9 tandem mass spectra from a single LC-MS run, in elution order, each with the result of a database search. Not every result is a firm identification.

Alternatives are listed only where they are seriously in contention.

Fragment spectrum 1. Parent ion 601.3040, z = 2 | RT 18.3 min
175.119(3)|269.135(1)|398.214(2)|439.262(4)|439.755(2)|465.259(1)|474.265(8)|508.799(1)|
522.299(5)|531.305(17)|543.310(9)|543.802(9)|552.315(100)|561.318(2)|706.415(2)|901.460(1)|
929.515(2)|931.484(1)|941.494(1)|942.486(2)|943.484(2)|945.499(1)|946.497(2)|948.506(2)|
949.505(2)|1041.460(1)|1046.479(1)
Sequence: unassigned
Precursor neutral mass: 1200.593 Da

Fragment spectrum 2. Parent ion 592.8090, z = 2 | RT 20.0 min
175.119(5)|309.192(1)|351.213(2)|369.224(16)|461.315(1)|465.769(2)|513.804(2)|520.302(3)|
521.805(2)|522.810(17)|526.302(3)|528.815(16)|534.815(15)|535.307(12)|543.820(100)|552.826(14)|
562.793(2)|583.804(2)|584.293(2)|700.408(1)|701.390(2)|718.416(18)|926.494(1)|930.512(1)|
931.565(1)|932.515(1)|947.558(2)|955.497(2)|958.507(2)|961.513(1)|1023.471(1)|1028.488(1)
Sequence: [TMTpro]-RTSS[Phospho]PPR (strong, 85%); [TMTpro]-RTS[Phospho]SPPR (very weak, 5%)
PTMs: a TMTpro tag on the N-terminus and phosphorylation on S4
Matched intensity: 58%
Protein: Serine/arginine repetitive matrix protein 1 (SRRM1, Q8IYB3)
Precursor neutral mass: 1183.603 Da
Peak annotations (first sequence): 175.12 -> y1+, 369.22 -> y3+, 461.32 -> b1+, 351.21 -> y3-H2O+, 718.42 -> b4-H3PO4+, 543.82 -> precursor-H3PO4++, 583.80 -> precursor-H2O++, 584.29 -> precursor-NH3++

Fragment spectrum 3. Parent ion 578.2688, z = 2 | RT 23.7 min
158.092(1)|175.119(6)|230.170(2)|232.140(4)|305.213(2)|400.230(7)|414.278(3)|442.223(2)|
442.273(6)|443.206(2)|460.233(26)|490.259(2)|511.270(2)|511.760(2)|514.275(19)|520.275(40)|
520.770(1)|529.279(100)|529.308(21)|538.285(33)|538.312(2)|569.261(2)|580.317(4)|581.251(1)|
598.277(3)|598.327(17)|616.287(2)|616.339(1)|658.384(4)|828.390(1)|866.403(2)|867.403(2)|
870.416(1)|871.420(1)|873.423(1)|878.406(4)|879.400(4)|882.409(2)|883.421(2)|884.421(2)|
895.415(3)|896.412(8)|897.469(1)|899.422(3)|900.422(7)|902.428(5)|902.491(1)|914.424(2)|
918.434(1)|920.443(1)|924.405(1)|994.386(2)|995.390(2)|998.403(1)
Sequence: [TMTpro]-HSS[Phospho]PMGR (very strong, 98%)
PTMs: a TMTpro tag on the N-terminus and phosphorylation on S3
Matched intensity: 52%
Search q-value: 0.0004
Protein: CAP-Gly domain-containing linker protein 2 (CLIP2, Q9UDT6)
Precursor neutral mass: 1154.523 Da
Peak annotations: 175.12 -> y1+, 232.14 -> y2+, 460.23 -> y4+, 442.27 -> b1+, 529.31 -> b2+, 924.41 -> b5+, 158.09 -> y1-NH3+, 443.21 -> y4-NH3+, 616.29 -> y6-H3PO4+, 598.33 -> b3-H3PO4+, 442.22 -> b6-H3PO4++, 414.28 -> a1+, 529.28 -> precursor-H3PO4++, 569.26 -> precursor-H2O++, 305.21 -> whole tag

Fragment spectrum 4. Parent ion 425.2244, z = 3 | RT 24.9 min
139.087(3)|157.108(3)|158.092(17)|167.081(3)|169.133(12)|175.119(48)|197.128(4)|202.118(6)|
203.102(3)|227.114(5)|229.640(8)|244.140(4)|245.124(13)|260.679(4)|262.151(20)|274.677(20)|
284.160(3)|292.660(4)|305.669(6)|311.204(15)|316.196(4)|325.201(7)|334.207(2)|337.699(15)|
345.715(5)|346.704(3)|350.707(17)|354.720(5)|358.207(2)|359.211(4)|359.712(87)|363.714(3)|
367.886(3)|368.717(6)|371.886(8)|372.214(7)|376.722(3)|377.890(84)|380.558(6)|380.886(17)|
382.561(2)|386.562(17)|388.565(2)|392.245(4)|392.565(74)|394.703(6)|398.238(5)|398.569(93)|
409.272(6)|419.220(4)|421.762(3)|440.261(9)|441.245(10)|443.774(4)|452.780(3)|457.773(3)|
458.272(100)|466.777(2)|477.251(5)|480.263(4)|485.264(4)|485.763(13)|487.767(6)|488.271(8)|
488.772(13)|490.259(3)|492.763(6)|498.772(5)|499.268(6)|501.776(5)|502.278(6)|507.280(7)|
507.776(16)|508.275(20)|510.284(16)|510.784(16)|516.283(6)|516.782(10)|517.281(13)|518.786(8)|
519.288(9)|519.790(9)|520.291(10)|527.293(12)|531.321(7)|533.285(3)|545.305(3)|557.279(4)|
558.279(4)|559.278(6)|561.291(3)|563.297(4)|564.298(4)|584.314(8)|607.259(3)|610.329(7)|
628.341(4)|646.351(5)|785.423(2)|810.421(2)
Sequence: [TMTpro]-SRTS[Phospho]PVSR (strong, 95%)
PTMs: a TMTpro tag on the N-terminus and phosphorylation on S4
Matched intensity: 42%
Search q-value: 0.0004
Protein: Serine/arginine repetitive matrix protein 2 (SRRM2, Q9UQ35)
Precursor neutral mass: 1272.651 Da
Peak annotations: 175.12 -> y1+, 262.15 -> y2+, 458.27 -> y4+, 229.64 -> y4++, 392.25 -> b1+, 274.68 -> b2++, 325.20 -> b3++, 157.11 -> y1-H2O+, 158.09 -> y1-NH3+, 244.14 -> y2-H2O+, 245.12 -> y2-NH3+, 440.26 -> y4-H2O+, 441.25 -> y4-NH3+, 527.29 -> y5-H3PO4+, 607.26 -> y5-H2O+, 628.34 -> y6-H3PO4+, 531.32 -> b2-NH3+, 316.20 -> b3-H2O++, 359.71 -> b4-H3PO4++, 457.77 -> b6-H3PO4++, 392.57 -> precursor-H3PO4+++, 419.22 -> precursor-H2O+++, 169.13 -> int. PV-CO, 197.13 -> int. PV, 284.16 -> int. PVS

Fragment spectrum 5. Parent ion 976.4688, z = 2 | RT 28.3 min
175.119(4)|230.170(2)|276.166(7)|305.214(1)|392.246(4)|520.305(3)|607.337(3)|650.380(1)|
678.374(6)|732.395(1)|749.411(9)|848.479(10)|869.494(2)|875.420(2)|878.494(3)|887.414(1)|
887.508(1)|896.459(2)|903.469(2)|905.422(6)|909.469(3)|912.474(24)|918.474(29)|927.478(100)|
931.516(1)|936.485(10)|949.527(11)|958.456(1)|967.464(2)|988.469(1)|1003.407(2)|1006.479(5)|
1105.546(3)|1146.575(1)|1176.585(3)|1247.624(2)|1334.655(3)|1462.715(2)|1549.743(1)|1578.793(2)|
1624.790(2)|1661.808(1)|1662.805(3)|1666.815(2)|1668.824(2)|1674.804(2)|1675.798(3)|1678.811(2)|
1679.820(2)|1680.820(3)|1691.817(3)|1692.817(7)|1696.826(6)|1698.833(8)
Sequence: [TMTpro]-SQSAAVTPSSTTSS[Phospho]TR (very weak, 30%); [TMTpro]-SQSAAVTPSS[Phospho]TTSSTR (very weak, 15%); [TMTpro]-SQSAAVTPSSTTS[Phospho]STR (very weak, 15%); [TMTpro]-SQSAAVTPS[Phospho]STTSSTR (very weak, 15%); something else (very weak, 25%)
Precursor neutral mass: 1950.923 Da
Peak annotations (first sequence): 175.12 -> y1+, 276.17 -> y2+, 1003.41 -> y9+, 392.25 -> b1+, 520.31 -> b2+, 607.34 -> b3+, 678.37 -> b4+, 749.41 -> b5+, 848.48 -> b6+, 949.53 -> b7+, 1006.48 -> y10-H3PO4+, 1105.55 -> y11-H3PO4+, 1176.59 -> y12-H3PO4+, 1247.62 -> y13-H3PO4+, 1334.66 -> y14-H3PO4+, 1462.72 -> y15-H3PO4+, 931.52 -> b7-H2O+, 1578.79 -> b14-H3PO4+, 650.38 -> a4+, 927.48 -> precursor-H3PO4++, 967.46 -> precursor-H2O++, 305.21 -> whole tag

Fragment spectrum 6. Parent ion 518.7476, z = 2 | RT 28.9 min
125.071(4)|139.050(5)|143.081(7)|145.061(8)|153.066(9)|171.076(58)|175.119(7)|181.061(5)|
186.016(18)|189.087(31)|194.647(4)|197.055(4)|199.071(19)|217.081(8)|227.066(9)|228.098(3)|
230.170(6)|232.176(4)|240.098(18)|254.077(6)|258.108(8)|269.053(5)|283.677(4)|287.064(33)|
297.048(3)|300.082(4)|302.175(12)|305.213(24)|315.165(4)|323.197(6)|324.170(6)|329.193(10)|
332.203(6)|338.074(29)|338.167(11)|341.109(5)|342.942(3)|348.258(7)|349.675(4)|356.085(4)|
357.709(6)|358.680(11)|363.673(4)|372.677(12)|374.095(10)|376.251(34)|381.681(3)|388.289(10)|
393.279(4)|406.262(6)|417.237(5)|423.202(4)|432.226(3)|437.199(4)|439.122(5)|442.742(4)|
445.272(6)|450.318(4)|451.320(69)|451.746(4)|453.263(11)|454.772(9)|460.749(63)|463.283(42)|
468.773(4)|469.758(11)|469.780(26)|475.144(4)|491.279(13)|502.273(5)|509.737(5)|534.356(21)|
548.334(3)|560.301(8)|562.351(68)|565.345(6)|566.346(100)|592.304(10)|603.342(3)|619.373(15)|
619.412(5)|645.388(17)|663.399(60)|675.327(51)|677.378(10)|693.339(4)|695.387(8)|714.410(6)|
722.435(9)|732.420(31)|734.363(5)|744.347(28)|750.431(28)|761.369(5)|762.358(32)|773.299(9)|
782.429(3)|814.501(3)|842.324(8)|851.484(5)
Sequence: unknown
Precursor neutral mass: 1035.481 Da

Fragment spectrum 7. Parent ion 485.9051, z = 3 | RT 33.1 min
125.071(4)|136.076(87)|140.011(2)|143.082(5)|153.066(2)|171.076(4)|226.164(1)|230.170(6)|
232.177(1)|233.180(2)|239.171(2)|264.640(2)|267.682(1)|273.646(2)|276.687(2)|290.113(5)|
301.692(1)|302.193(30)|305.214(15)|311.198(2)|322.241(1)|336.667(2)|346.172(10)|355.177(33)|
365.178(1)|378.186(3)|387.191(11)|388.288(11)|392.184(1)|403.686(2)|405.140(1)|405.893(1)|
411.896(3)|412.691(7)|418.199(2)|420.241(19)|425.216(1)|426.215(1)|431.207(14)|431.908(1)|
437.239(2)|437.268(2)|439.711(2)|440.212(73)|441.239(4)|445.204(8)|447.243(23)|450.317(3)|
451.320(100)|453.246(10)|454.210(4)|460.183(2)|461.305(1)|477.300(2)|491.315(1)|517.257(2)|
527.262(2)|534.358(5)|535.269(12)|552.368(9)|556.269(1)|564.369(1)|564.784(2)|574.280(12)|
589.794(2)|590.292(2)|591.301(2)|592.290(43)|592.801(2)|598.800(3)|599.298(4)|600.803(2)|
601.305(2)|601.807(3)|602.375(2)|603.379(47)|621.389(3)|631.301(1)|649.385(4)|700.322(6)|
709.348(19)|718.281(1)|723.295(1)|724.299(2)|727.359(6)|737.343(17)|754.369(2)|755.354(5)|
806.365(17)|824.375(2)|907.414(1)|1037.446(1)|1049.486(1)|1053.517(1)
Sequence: no reliable match
Precursor neutral mass: 1454.693 Da

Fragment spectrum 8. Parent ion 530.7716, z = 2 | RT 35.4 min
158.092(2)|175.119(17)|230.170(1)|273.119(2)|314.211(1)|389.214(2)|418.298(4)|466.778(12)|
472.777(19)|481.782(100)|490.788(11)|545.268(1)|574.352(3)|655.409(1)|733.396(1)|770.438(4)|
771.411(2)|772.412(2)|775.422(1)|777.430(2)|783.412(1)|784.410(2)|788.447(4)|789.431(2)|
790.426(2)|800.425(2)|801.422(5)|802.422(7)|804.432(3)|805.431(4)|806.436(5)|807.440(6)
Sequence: unknown
Precursor neutral mass: 1059.529 Da

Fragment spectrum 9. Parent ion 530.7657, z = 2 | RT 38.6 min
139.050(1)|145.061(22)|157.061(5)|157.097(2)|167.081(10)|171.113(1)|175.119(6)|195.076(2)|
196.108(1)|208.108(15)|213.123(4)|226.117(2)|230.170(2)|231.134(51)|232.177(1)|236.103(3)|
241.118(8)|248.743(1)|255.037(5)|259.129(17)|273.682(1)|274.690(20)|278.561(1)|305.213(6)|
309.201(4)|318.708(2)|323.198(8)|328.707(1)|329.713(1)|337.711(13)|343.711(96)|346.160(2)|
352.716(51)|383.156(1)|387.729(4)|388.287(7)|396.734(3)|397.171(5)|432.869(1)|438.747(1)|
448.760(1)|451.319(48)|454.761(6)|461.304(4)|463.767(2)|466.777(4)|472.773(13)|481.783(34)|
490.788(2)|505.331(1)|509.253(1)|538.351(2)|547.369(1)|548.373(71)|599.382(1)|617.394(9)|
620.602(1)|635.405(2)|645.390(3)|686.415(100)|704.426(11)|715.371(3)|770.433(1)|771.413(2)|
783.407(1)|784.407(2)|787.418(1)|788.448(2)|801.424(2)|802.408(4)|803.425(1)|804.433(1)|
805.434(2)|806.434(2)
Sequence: unidentified
Precursor neutral mass: 1059.517 Da

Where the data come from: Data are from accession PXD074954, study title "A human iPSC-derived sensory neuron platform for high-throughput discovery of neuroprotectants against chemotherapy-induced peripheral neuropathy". The sample was obtained from Homo sapiens. The study builds a human iPSC-derived sensory neuron model of paclitaxel-induced axon degeneration and screens kinase inhibitors for neuroprotection, identifying STE20 kinases (MAP4K4, MINK1, TNIK) as targets. This dataset holds the 24 high-pH reversed-phase fractions of one TMTpro 18plex phosphoproteome multiplex, in which the compared conditions are mixed within each run. Conditions of this sample: run type: fraction series; extract: Fe-NTA phosphopeptide enrichment; fraction: 21. Proteolysis: trypsin. How were the spectra acquired? On Orbitrap Ascend, using HCD.